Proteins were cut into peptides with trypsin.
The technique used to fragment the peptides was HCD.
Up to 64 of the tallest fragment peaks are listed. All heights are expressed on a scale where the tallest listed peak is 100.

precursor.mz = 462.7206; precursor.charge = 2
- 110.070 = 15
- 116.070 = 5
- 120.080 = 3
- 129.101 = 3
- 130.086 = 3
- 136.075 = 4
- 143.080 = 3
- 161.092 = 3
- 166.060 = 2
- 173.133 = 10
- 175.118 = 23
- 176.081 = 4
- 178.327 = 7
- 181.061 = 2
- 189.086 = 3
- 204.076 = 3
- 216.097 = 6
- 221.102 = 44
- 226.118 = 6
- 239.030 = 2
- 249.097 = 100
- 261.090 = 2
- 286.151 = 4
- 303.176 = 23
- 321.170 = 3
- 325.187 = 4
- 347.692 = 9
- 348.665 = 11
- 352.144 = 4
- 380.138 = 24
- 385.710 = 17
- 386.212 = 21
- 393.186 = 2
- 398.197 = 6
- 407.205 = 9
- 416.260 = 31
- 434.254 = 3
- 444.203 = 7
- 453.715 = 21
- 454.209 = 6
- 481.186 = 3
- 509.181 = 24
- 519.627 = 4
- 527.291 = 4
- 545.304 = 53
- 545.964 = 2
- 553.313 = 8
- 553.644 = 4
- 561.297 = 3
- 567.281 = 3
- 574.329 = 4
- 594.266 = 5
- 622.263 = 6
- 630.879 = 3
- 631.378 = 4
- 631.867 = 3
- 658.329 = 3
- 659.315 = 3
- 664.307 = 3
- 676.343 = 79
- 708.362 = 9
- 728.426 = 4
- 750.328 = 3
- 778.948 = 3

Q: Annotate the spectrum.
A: Imm-H (110.070), y1 (175.118), a2 (221.102), b2 (249.097), int ME (261.090), y2-NH3 (286.151), y2 (303.176), a3 (352.144), b3 (380.138), y6-H2O++ (398.197), y6++ (407.205), y3 (416.260), p-H2O++ (453.715), p-NH3++ (454.209), a4 (481.186), b4 (509.181), y4-H2O (527.291), y4 (545.304), a5 (594.266), b5 (622.263), y5-H2O (658.329), y5-NH3 (659.315), y5 (676.343), b6 (750.328)

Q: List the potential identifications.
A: [Gln->pyro-Glu]-QHMEIQR, probability 99%